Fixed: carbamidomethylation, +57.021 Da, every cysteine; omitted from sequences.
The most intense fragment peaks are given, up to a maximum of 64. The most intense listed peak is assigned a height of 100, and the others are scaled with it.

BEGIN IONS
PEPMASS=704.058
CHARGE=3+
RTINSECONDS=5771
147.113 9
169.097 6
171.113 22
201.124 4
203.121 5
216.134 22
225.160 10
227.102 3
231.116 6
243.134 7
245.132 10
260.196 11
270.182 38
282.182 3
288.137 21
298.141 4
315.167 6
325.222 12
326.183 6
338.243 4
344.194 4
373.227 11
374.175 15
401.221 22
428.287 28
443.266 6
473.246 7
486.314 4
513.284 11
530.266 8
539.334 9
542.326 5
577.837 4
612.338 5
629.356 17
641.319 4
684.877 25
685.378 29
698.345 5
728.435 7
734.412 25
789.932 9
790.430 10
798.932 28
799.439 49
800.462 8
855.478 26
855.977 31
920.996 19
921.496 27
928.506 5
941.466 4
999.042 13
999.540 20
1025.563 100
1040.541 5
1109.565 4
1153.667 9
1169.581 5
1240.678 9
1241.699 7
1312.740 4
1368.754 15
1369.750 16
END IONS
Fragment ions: 147.113 is y1 +K | 260.196 is y2 +L | 428.287 is y4 +PA | 542.326 is y5 +N | 629.356 is y6 +S | 728.435 is y7 +V | 928.506 is y9 +EA | 1025.563 is y10 +P | 513.284 is y10^2+ | 1153.667 is y11 +K | 1240.678 is y12 +S | 1368.754 is y14 +GA | 684.877 is y14^2+ | 734.412 is y15^2+ +V | 798.932 is y16^2+ +E | 855.478 is y17^2+ +I | 920.996 is y18^2+ +M | 999.042 is y20^2+ +GV | 171.113 is b2 +IG | 270.182 is b3 +V | 401.221 is b4 +M | 799.439 is b8 | 612.338 is y6-17 | 789.932 is y16-18^2+ | 373.227 is a4 | 169.097 is internal PA | 203.121 is internal VM-28 | 216.134 is internal SK | 227.102 is internal PE | 231.116 is internal VM | 243.134 is internal IE | 245.132 is internal MI | 282.182 is internal PAL | 288.137 is internal GVM | 298.141 is internal PEA | 315.167 is internal VGAS | 344.194 is internal GASK | 374.175 is internal MIE | 473.246 is internal VMIE | 685.378 is y14^2+ 13C | 790.430 is y16-18^2+ 13C | 855.977 is y17^2+ 13C | 921.496 is y18^2+ 13C | 999.540 is y20^2+ 13C | 1369.750 is y14 13C
First choice: IGVMIEVGASKPEAVSNPALK
Match probability: 0.99
Chemical formula: C93H160N24O29S; Calculated monoisotopic mass: 2109.1504 Da; Neutral mass: 2109.152 Da; Order not shown by the fragments: E13-A14, P18-A19

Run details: Sample details: organism: Bdellovibrio bacteriovorus; material: cells; extract: whole cell extract; method: Q Exactive, HCD, 120 min gradient. The peptides result from digestion with trypsin. Fragmentation method: HCD.